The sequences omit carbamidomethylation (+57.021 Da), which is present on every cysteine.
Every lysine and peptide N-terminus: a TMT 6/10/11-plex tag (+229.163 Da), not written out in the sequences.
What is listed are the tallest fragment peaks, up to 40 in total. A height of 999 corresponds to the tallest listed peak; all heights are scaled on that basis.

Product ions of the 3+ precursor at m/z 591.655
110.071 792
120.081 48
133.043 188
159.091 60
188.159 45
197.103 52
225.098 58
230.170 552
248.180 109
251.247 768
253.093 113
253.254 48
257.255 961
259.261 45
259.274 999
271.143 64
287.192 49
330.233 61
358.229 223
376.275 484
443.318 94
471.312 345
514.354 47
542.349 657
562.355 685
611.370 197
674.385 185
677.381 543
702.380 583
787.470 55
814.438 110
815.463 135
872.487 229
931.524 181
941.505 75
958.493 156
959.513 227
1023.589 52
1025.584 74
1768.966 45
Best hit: GAIACLGSHDWK (confidence 0.99)
Modifications: only the fixed ones; Molecular formula: C73[13C]8H127N19[15N]2O21S; Calculated mass: 1771.9445 Da; Bond coverage: 11 of 11; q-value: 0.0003; Measured neutral mass: 1771.943 Da
Matched peaks:
* 110.071 = imm. H
* 562.355 = y_2
* 542.349 = b_4
* 702.380 = b_5
* 230.170 = tag ion
* 677.381 = y_3
* 376.275 = y_1
* 471.312 = b_3
* 872.487 = b_7
* 959.513 = b_8
* 358.229 = b_2
* 133.043 = imm. C(cam)
* 674.385 = a_5
* 931.524 = a_8
* 958.493 = y_6
* 815.463 = b_6
* 253.093 = int(HD)
* 814.438 = y_4
* 443.318 = a_3
* 941.505 = b_8-H2O
* 330.233 = a_2
* 159.091 = imm. W
* 225.098 = int(SH)
* 787.470 = a_6
* 197.103 = int(SH-CO)
* 287.192 = b_1
* 514.354 = a_4

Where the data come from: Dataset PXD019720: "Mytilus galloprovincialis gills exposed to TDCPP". Derived from Mytilus galloprovincialis. Experimental condition: run type: fraction series; material: gills; mixed conditions: control, solvent control (acetone) and TDCPP 10 µg/L at 7 and 28 days; extract: high pH reversed-phase peptide fraction; fraction: fraction 6. Digestion enzyme: trypsin. MS used: LTQ Orbitrap Elite.